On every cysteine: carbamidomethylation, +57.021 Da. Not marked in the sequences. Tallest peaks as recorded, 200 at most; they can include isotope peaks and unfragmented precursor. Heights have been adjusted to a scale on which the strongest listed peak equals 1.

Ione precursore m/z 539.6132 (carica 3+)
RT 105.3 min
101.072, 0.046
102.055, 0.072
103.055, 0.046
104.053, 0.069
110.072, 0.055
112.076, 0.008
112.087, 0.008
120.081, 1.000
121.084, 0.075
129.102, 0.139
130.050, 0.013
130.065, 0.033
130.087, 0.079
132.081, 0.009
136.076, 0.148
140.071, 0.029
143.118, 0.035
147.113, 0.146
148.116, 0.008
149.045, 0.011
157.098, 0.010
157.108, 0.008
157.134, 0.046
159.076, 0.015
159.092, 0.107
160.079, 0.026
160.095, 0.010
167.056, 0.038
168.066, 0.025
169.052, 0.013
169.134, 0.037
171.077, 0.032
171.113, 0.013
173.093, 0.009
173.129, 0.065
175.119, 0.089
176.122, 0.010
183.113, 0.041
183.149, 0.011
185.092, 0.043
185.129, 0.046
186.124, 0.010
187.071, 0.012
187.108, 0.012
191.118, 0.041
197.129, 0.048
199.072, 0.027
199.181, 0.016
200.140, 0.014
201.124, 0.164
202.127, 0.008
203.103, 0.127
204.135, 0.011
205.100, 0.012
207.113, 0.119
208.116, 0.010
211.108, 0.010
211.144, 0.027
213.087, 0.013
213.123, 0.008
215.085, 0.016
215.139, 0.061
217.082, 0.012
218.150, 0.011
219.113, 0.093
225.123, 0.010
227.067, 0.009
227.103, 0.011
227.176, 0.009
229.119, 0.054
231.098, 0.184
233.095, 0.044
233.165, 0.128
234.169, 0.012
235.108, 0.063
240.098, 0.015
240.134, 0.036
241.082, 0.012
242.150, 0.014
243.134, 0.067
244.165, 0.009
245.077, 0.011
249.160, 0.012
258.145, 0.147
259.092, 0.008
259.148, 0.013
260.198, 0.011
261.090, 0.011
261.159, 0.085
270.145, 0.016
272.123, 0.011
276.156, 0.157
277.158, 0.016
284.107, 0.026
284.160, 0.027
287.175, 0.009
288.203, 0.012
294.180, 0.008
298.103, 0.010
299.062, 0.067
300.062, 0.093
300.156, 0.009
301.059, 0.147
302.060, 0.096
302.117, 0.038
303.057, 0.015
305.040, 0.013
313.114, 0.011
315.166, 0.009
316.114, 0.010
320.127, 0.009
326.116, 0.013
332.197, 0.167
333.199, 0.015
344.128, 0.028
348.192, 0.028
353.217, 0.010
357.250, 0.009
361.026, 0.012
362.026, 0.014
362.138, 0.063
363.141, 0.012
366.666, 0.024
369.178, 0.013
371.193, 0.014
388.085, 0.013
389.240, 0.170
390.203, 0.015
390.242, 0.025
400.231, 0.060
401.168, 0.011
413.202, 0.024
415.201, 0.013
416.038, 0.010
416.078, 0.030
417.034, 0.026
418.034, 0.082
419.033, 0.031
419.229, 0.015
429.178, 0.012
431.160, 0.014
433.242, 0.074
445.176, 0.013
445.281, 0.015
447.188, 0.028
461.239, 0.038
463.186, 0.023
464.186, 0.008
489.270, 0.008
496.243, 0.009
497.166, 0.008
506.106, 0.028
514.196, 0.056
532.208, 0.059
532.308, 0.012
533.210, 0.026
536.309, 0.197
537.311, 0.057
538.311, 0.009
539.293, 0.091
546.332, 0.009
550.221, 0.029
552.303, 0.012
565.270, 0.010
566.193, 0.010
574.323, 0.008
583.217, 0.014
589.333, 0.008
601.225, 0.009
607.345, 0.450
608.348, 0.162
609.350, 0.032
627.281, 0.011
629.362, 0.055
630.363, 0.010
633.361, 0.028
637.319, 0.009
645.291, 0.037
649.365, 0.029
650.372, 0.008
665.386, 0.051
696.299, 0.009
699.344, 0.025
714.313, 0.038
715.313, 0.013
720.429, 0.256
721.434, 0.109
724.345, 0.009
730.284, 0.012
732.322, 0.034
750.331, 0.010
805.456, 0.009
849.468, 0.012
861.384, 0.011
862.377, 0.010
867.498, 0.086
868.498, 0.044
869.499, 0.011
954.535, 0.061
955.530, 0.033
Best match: TEMTSLSFLAFLEK (0.99)
Modified residues: none
Formula: C74H117N15O23S
Theoretical neutral mass: 1615.8167 Da
Explained intensity: 65%
Organism: Homo sapiens
Order not shown by the fragments: T1-E2
Peak labels:
| m/z | ion |
|---|---|
| 147.113 | y1 +K |
| 276.156 | y2 +E |
| 389.240 | y3 +L |
| 536.309 | y4 +F |
| 607.345 | y5 +A |
| 720.429 | y6 +L |
| 867.498 | y7 +F |
| 954.535 | y8 +S |
| 231.098 | b2 +TE |
| 362.138 | b3 +M |
| 463.186 | b4 +T |
| 550.221 | b5 +S |
| 750.331 | b7 +LS |
| 129.102 | y1-H2O |
| 130.087 | y1-NH3 |
| 258.145 | y2-H2O |
| 589.333 | y5-H2O |
| 213.087 | b2-H2O |
| 344.128 | b3-H2O |
| 445.176 | b4-H2O |
| 532.208 | b5-H2O |
| 645.291 | b6-H2O |
| 732.322 | b7-H2O |
| 203.103 | a2 |
| 157.134 | internal LA-CO |
| 173.129 | internal SL-CO |
| 183.113 | internal SL-H2O |
| 185.129 | internal LA |
| 191.118 | internal AF-CO |
| 201.124 | internal SL |
| 205.100 | internal MT-CO |
| 207.113 | internal SF-CO |
| 215.085 | internal MT-H2O |
| 215.139 | internal LE-CO |
| 219.113 | internal AF |
| 225.123 | internal LE-H2O |
| 233.095 | internal MT |
| 233.165 | internal FL-CO |
| 235.108 | internal SF |
| 243.134 | internal LE |
| 261.090 | internal EM |
| 261.159 | internal FL |
| 302.117 | internal MTS-H2O |
| 320.127 | internal MTS |
| 332.197 | internal FLA |
| 348.192 | internal LSF |
| 390.203 | internal FLE |
| 419.229 | internal SFLA |
| 445.281 | internal LAFL |
| 461.239 | internal AFLE |
| 102.055 | Imm-E |
| 104.053 | Imm-M |
| 120.081 | Imm-F |
| 121.084 | Imm-F M+1 |
| 148.116 | y1 M+1 |
| 202.127 | internal SL M+1 |
| 208.116 | internal SF-CO M+1 |
| 234.169 | internal FL-CO M+1 |
| 259.148 | y2-H2O M+1 |
| 277.158 | y2 M+1 |
| 333.199 | internal FLA M+1 |
| 363.141 | b3 M+1 |
| 390.242 | y3 M+1 |
| 464.186 | b4 M+1 |
| 533.210 | b5-H2O M+1 |
| 537.311 | y4 M+1 |
| 538.311 | y4 M+2 |
| 608.348 | y5 M+1 |
| 609.350 | y5 M+2 |
| 721.434 | y6 M+1 |
| 868.498 | y7 M+1 |
| 869.499 | y7 M+2 |

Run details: The sample was prepared from Homo sapiens. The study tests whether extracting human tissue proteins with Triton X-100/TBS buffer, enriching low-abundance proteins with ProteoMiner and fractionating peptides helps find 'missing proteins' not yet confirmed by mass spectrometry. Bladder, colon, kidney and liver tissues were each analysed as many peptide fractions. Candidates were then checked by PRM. Recorded for this sample: material: bladder tissue; method: LC-MS/MS, Q Exactive HF. Proteolysis was carried out with trypsin. The fragmentation method was HCD.